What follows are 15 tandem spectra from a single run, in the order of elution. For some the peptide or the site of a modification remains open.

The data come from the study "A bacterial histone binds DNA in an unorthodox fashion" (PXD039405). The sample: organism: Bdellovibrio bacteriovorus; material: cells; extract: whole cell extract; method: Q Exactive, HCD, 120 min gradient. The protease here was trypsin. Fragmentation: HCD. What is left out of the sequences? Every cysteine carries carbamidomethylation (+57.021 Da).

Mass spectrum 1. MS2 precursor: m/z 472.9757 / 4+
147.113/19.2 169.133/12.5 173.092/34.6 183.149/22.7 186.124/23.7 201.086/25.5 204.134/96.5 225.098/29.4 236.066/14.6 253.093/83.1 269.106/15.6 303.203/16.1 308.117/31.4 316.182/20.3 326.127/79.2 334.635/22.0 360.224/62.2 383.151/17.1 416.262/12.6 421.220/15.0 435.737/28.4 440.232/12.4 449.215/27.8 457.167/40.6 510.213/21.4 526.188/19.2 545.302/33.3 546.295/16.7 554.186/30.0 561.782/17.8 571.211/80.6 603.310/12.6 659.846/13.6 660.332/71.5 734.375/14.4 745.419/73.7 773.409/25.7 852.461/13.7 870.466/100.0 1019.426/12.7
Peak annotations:
147.11 y1 +K
204.13 y2 +G
303.20 y3 +V
360.22 y4 +G
546.30 y6 +GE
603.31 y7 +G
660.33 y8 +G
773.41 y9 +L
870.47 y10 +P
435.74 y10++
561.78 y12++ +DH
659.85 y14++ +PV
440.23 y14+++
326.13 b3 +GMH
457.17 b4 +M
571.21 b5 +N
334.64 b6++ +P
1019.43 b9 +VDH
510.21 b9++
186.12 y2-H2O
852.46 y10-H2O
308.12 b3-H2O
554.19 b5-NH3
225.10 DH-CO internal
253.09 DH internal
269.11 MH internal
383.15 HMN internal
449.22 PVDH internal
Shortlist: {"GMHMNPVDHPLGGGEGVGK": 0.99}
Intensity explained: 77%
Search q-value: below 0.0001

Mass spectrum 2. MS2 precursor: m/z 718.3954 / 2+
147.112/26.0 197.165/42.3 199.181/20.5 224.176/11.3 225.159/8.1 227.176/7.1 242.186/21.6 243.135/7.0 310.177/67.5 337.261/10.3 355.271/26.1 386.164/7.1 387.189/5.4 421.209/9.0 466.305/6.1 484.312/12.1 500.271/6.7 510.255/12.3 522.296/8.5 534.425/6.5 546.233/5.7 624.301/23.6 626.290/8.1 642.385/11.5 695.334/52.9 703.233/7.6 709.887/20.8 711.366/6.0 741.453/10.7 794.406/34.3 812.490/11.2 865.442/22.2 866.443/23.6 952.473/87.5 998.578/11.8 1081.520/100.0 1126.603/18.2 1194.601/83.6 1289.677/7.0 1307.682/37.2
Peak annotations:
147.11 y1 +K
310.18 y2 +Y
510.26 y4 +AE
624.30 y5 +N
695.33 y6 +A
794.41 y7 +V
865.44 y8 +A
952.47 y9 +S
1081.52 y10 +E
1194.60 y11 +I
1307.68 y12 +L
242.19 b2 +KL
355.27 b3 +I
484.31 b4 +E
642.39 b6 +SA
741.45 b7 +V
812.49 b8 +A
1126.60 b11 +NAE
1289.68 b12 +Y
421.21 y3-H2O
224.18 b2-H2O
225.16 b2-NH3
337.26 b3-H2O
466.31 b4-H2O
709.89 p-NH3++
199.18 LI-CO internal
227.18 LI internal
243.14 IE internal
387.19 ESAV internal
866.44 y8 iso1
Shortlist: {"KLIESAVANAEYK": 0.99}
Intensity explained: 88%
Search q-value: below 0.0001

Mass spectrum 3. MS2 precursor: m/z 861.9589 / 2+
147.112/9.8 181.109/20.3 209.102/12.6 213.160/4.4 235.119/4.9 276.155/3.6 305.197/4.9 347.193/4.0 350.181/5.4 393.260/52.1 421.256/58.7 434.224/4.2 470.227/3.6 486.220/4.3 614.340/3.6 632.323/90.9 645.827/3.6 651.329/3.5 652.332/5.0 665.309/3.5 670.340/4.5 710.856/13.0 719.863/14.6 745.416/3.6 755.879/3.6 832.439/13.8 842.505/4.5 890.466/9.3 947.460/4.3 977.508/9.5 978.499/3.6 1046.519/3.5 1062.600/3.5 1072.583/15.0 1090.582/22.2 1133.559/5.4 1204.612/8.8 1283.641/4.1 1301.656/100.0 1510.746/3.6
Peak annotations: none
Shortlist: unassigned

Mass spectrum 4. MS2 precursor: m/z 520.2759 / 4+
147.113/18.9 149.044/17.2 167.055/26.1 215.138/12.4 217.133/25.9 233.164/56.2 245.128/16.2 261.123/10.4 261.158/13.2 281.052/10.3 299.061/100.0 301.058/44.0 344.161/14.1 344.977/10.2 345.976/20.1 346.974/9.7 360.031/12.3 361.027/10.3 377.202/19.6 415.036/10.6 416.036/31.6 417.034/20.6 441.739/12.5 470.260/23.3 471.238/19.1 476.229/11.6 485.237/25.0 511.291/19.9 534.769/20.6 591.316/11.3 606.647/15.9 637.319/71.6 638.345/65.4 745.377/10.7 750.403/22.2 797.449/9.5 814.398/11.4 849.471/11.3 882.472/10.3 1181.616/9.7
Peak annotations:
147.11 y1 +K
377.20 y3 +TE
637.32 y5 +PY
750.40 y6 +I
849.47 y7 +V
606.65 y16+++
261.16 b2 +FL
233.16 a2
Shortlist: {"FLSAQHHALSHVIPYTEK": 0.90}
Intensity explained: 26%
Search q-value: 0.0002

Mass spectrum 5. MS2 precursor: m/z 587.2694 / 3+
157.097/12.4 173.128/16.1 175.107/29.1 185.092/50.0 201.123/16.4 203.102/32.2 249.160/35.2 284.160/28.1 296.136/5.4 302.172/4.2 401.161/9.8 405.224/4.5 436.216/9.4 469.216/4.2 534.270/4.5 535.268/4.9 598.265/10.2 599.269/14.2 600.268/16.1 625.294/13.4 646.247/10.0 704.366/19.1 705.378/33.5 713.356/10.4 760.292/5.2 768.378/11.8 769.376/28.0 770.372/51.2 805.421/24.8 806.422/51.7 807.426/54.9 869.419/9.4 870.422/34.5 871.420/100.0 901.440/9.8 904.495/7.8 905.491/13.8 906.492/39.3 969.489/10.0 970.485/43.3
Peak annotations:
401.16 y3 +HMN
646.25 y6 +GGM
760.29 y7 +N
901.44 b8
249.16 a2
Shortlist: {"YITGHTLDVNGGMHMN": 0.90}
Intensity explained: 8%
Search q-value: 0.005

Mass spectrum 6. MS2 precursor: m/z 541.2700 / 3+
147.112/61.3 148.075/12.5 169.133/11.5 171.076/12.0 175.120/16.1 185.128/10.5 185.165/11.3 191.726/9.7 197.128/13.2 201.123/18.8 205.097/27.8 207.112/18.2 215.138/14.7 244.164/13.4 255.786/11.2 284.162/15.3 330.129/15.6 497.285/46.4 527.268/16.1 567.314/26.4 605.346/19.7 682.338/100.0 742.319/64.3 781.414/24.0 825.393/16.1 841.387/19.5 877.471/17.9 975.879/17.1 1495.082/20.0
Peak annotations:
147.11 y1 +K
567.31 y5
284.16 y5++
682.34 y6 +D
781.41 y7 +V
742.32 b7
841.39 b8 +V
Shortlist: {"AM[Oxidation]LHSGEVVDFSSVK": 0.90}
Intensity explained: 46%
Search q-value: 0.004

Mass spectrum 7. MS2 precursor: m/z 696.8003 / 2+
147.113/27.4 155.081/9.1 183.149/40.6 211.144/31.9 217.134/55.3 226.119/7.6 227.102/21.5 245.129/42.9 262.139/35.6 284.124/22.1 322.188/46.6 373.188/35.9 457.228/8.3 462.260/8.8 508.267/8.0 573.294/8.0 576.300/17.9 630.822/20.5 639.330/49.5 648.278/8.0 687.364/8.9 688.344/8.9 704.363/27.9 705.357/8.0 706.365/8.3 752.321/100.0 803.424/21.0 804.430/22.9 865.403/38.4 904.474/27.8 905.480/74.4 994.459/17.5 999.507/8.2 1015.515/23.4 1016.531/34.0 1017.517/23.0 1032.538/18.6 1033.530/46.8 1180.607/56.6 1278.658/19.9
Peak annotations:
322.19 y2 +FR
752.32 y6
865.40 y7 +I
994.46 y8 +E
Shortlist: {"EDGPEIGEEDFR": 0.85}
Intensity explained: 18%
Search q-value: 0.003
Apparently also in the isolation window: IPFQTVQNSIDK/2 at m/z 695.37, with y1 147.11, b2 211.14, y2 262.14, y5 576.30, y7 803.42, y8 904.47, b9 1015.52, y9 1032.54

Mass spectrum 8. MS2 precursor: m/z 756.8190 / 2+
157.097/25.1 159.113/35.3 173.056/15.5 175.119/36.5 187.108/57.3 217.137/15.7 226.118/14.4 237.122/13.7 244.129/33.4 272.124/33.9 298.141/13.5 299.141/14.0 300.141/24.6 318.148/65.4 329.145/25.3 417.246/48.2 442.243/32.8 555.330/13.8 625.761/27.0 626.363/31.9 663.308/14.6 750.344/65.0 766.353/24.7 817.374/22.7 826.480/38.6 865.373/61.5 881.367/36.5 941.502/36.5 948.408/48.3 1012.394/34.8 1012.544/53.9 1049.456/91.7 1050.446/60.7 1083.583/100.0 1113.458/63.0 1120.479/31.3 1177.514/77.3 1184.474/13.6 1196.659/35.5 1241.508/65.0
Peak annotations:
175.12 y1 +R
417.25 y3 +LE
663.31 y5 +MD
750.34 y6 +S
865.37 y7 +D
1012.39 y8 +M[Oxidation]
1113.46 y9 +T
1241.51 y11 +GA
173.06 b2 +DG
272.12 b3 +V
329.15 b4 +G
948.41 y8-CH4SO
1049.46 y9-CH4SO
1177.51 y11-CH4SO
244.13 a3
Shortlist: {"DGVGATM[Oxidation]DSMDLER": 0.99}
Intensity explained: 46%
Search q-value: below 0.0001
Apparently also in the isolation window: SVMLAADSIALGHTK/2 at m/z 757.41, with b2 187.11, b3 318.15, y4 442.24, y6 626.36, y8 826.48, y9 941.50, y10 1012.54, y11 1083.58, y12 1196.66

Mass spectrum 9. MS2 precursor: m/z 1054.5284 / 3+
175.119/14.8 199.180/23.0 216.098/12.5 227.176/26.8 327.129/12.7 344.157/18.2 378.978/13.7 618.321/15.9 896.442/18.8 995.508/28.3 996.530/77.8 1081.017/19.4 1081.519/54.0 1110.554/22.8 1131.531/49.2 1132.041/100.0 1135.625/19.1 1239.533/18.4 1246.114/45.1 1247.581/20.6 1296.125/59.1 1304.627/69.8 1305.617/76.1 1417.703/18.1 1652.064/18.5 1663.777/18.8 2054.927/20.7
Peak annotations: none
Shortlist: unknown

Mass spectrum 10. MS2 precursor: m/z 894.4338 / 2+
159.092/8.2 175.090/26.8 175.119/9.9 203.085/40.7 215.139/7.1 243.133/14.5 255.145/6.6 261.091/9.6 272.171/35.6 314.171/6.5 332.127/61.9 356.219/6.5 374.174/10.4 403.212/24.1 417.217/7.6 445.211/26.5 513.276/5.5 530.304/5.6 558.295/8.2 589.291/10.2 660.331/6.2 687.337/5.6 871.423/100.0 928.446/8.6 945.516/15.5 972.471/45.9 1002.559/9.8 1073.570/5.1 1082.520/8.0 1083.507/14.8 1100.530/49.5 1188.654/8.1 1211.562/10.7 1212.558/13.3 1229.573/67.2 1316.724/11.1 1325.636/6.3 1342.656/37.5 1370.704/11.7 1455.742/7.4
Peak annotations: none
Shortlist: unassigned

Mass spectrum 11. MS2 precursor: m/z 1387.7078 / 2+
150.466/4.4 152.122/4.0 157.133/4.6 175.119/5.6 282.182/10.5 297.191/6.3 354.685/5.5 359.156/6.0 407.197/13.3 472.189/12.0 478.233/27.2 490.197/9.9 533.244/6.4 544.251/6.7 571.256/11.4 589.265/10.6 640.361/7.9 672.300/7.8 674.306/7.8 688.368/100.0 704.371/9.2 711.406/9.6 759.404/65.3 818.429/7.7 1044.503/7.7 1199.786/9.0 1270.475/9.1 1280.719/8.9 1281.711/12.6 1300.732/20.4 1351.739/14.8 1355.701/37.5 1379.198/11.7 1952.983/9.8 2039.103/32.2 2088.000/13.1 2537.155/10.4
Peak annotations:
407.20 y3 +MEK
478.23 y4 +A
688.37 y6 +PI
759.40 y7 +A
1300.73 y12
2039.10 y19
359.16 b4
490.20 b5 +M
589.27 b6 +V
472.19 b5-H2O
571.26 b6-H2O
672.30 b7-CH4SO
1355.70 p-CH4SO++
1379.20 p-NH3++
282.18 IAP internal
Shortlist: {"AGTEMVM[Oxidation]PGDKIEVSVELIAPIAMEK": 0.90}
Intensity explained: 68%
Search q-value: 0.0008

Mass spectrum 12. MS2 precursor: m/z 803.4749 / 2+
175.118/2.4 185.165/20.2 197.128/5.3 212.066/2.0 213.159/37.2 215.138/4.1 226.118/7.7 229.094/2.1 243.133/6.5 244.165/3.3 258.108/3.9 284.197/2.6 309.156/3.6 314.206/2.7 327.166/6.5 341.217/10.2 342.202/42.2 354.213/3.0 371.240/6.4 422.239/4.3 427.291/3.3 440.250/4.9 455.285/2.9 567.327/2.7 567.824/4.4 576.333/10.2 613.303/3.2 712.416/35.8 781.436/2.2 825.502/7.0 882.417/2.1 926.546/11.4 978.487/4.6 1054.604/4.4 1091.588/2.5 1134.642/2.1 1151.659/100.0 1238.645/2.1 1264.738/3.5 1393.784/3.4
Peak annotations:
175.12 y1 +R
371.24 y3 +PV
712.42 y6 +PML
825.50 y7 +L
926.55 y8 +T
1054.60 y9 +Q
1151.66 y10 +P
576.33 y10++
1264.74 y11 +I
1393.78 y12 +E
213.16 b2 +VL
342.20 b3 +E
455.29 b4 +I
781.44 b7 +PQT
354.21 y3-NH3
1134.64 y10-NH3
567.33 y10-H2O++
567.82 y10-NH3++
185.17 a2
314.21 a3
427.29 a4
197.13 PV internal
215.14 TL internal
226.12 PQ internal
243.13 LE internal
309.16 PQT-H2O internal
327.17 PQT internal
440.25 IPQT internal
Shortlist: {"VLEIPQTLPMLPVR": 0.99}
Intensity explained: 89%
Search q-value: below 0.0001

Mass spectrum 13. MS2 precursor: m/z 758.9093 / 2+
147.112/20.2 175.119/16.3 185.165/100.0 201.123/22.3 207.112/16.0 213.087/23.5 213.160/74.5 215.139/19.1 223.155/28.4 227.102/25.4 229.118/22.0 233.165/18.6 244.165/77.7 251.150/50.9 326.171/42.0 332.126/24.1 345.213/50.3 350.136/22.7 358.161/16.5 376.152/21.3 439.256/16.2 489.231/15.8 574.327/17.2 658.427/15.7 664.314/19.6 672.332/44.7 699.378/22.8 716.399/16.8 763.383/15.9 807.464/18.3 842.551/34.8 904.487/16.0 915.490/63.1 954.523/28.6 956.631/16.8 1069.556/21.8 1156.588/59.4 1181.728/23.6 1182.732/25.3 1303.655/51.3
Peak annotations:
147.11 y1 +K
244.17 y2 +P
345.21 y3 +T
807.46 y7
954.52 y8 +F
1069.56 y9 +D
1156.59 y10 +S
1303.66 y11 +F
213.16 b2 +VL
185.17 a2
201.12 VT internal
332.13 FSD-H2O internal
350.14 FSD internal
Shortlist: {"VLFSDFSYLVTPK picked at isotope +1": 0.90}
Intensity explained: 46%

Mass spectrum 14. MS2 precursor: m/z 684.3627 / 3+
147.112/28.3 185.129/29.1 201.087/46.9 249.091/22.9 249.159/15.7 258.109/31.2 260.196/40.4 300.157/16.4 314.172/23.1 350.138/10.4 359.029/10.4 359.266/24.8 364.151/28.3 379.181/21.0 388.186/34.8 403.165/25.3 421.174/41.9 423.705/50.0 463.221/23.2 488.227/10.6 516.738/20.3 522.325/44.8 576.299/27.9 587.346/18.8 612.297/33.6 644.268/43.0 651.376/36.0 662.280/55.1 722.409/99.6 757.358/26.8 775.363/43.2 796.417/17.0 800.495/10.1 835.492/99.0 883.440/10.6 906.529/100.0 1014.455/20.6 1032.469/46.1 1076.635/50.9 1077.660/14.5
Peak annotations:
147.11 y1 +K
260.20 y2 +L
359.27 y3 +V
522.33 y4 +Y
651.38 y5 +E
722.41 y6 +A
835.49 y7 +L
906.53 y8 +A
1076.64 y10 +GL
249.09 b2 +TM[Oxidation]
350.14 b3 +T
421.17 b4 +A
662.28 b7 +PGS
775.36 b8 +L
1032.47 b11 +AEG
403.17 b4-H2O
644.27 b7-H2O
757.36 b8-H2O
1014.46 b11-H2O
185.13 LA internal
201.09 AE internal
258.11 AEG internal
300.16 EGL internal
314.17 LAE internal
364.15 AEY internal
463.22 AEYV internal
Shortlist: {"TM[Oxidation]TAPGSLAEGLALAEYVLK": 0.99}
Intensity explained: 78%
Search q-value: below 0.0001

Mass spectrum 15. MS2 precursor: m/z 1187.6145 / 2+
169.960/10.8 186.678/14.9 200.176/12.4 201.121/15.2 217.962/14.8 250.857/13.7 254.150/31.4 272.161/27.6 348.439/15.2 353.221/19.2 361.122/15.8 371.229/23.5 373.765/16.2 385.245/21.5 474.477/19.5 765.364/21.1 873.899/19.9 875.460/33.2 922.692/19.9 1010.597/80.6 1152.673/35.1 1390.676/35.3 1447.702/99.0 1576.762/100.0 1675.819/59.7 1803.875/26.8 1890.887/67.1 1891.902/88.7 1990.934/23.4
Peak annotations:
875.46 y7
1390.68 y12
1447.70 y13 +G
1576.76 y14 +E
1675.82 y15 +V
1803.88 y16 +Q
1890.89 y17 +S
201.12 b2 +LS
272.16 b3 +A
385.25 b4 +L
254.15 b3-H2O
371.23 SALV internal
1891.90 y17 iso1
Shortlist: {"LSALVSQVEGPFAEALEEELSR": 0.90}
Intensity explained: 64%
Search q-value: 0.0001